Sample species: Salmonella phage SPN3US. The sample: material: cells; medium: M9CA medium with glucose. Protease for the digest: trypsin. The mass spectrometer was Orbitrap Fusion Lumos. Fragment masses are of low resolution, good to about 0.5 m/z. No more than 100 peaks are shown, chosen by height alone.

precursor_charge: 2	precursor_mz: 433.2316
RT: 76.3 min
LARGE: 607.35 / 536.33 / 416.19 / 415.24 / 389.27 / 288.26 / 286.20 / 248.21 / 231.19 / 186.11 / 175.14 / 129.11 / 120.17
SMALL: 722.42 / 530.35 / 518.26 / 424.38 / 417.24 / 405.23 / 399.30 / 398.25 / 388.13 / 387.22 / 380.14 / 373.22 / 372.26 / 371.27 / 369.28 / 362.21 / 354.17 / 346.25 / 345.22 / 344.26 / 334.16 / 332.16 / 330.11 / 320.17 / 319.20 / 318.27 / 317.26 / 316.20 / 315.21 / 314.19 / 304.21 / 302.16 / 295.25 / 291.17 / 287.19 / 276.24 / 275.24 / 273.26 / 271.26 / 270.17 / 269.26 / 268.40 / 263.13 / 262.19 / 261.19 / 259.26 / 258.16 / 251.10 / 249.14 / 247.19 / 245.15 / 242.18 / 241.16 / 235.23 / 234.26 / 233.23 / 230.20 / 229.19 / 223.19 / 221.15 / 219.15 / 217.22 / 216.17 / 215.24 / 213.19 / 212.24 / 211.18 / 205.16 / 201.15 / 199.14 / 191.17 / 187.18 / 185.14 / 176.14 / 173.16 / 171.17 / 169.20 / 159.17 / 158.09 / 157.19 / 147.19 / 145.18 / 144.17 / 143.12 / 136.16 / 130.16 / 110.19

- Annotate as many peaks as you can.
  120.17 Imm-F, 158.09 y1-NH3+, 175.14 y1+, 231.19 a2+, 241.16 b2-H2O+, 259.26 b2+, 270.17 y2-H2O+, 288.26 y2+, 302.16 a3+, 304.21 y5++, 330.11 b3+, 371.27 y3-H2O+, 372.26 y3-NH3+, 389.27 y3+, 536.33 y4+, 607.35 y5+

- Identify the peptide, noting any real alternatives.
  [-17.0265]-QFAFTLR 98%

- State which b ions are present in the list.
  b2 and b3.

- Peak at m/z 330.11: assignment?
  The peak at m/z 330.11 comes from b3+, that is, the first 3 residues (QFA), charge 1+.

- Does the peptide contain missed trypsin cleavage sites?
  None present.